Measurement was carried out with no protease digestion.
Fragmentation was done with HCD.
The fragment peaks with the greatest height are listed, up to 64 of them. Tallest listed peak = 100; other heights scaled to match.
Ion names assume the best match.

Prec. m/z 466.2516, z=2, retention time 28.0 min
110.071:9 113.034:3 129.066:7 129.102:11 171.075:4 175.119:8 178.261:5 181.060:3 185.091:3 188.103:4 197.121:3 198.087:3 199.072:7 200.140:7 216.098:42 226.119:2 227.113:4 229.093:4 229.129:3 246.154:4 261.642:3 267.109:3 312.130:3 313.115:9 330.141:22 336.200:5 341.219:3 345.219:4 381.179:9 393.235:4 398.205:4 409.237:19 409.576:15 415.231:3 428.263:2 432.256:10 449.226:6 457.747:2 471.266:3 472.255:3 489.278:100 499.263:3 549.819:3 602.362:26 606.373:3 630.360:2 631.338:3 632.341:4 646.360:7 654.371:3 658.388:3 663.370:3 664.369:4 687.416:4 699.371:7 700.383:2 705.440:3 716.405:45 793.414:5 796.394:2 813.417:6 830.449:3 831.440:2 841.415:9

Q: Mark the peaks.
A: y1 +R (175.12) | y2 +A (246.15) | y4 +SV (432.26) | y5 +G (489.28) | y6 +I (602.36) | y7 +N (716.41) | y8 +N (830.45) | b2 +TN (216.10) | b3 +N (330.14) | y2-NH3 (229.13) | y4-NH3 (415.23) | y5-H2O (471.27) | y5-NH3 (472.26) | y8-NH3 (813.42) | b2-H2O (198.09) | b2-NH3 (199.07) | b3-H2O (312.13) | b3-NH3 (313.12) | a2 (188.10) | internal NN (229.09)

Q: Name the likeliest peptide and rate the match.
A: TNNIGSVAR (99%)

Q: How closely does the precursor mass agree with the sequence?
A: The mass error is +0.4 ppm, as the calculated m/z is 466.2514.

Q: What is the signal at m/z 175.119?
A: That peak, m/z 175.119, is y1: the last residue (R), charge 1+.

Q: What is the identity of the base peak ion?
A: The ion y5 accounts for m/z 489.278: the last 5 residues (GSVAR), charge 1+.